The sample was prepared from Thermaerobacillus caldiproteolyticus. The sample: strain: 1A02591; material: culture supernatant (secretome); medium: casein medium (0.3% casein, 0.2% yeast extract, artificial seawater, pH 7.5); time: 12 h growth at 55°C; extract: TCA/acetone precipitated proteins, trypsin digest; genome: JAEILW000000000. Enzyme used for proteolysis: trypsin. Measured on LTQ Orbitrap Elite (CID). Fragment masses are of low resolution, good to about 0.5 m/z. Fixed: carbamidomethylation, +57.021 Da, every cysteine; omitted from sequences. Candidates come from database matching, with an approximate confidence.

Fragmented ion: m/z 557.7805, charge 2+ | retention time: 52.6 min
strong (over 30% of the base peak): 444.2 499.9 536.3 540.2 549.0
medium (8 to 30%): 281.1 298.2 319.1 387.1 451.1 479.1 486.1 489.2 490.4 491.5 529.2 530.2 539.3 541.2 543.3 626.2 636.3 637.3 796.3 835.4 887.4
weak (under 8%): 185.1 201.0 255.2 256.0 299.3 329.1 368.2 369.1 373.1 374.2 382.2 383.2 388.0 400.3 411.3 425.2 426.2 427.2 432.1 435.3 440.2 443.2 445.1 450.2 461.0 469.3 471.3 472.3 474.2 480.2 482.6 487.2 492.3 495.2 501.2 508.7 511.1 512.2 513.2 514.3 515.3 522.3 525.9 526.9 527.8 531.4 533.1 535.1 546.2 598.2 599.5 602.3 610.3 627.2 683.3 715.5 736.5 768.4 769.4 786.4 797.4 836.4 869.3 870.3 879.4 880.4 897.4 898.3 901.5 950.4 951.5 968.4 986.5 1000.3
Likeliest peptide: [-17.0265]-QTEHFGITAK 0.99
Elemental formula: C50H75N13O16; Mass error: +0.9 ppm; Bond coverage: 7 of 9; Protein's organism: Thermaerobacillus caldiproteolyticus; Measured neutral mass: 1113.546 Da
Assignments: {"a2": 185.1, "y3": 319.1, "y7(2+)": 387.1, "y4": 432.1, "a4": 451.1, "b4-18": 461.0, "y5-18": 471.3, "b4": 479.1, "y5": 489.2, "y5+i": 490.4, "precursor-18(2+)": 549.0, "b5": 626.2, "b5+i": 627.2, "y6": 636.3, "y6+i": 637.3, "b6": 683.3, "b7": 796.3, "b7+i": 797.4, "b8-18": 879.4, "b8": 897.4, "b9-18": 950.4, "b9-18+i": 951.5, "b9": 968.4}